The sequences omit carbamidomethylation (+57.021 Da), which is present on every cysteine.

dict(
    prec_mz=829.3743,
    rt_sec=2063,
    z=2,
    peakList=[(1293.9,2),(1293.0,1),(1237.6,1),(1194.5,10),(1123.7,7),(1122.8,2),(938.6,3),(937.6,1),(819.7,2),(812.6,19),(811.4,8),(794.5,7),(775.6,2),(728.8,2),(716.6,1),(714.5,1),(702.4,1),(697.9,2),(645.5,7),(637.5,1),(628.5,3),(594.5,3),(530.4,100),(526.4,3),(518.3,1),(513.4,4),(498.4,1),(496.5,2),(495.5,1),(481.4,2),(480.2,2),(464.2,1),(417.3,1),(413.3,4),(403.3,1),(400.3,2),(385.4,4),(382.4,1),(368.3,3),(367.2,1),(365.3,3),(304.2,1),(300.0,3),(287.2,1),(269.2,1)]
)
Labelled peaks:
938.6,y8
1123.7,y10 +GQ
1194.5,y11 +A
365.3,b3 +NSY
385.4,y3-H2O
First choice: NSYVAGQYDDAASYK(+6.02)
Estimated confidence: 90%
Not ruled out: none in contention
PTMs: a heavy SILAC label on K15 | Formula: C66[13C]6H102N18O27 | Calculated monoisotopic mass: 1656.7363 Da | Matched intensity: 11% | Bonds covered: 4 of 14 | Protein match: Glucose-6-phosphate 1-dehydrogenase X (G6pdx, Q00612) | Location: 105-119 | Organism: Mus musculus | Precursor neutral mass: 1656.734 Da | Stretches of unproven order: N1-Y3, G6-Q7, Y8-K15

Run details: The sample was prepared from Mus musculus. The study asks which proteins are induced by TGFβ in the mouse pituitary cell line TtT/GF, which has folliculostellate and pericyte-like properties. SILAC was used: vehicle-treated cells in light medium were mixed with heavy-labelled cells treated with TGFβ or with the TGFβ receptor I inhibitor SB431542, in three experiments, with fractionated samples measured twice. The sample: strain: TtT/GF; material: cultured cells; silac mix: vehicle (light) and SB431542 TGFβ receptor I inhibitor (heavy); fraction: fraction 4. Enzymatic digestion was performed using trypsin. Measurements were performed with LTQ Orbitrap as the instrument. MS2 resolution: low (0.5 m/z tolerance).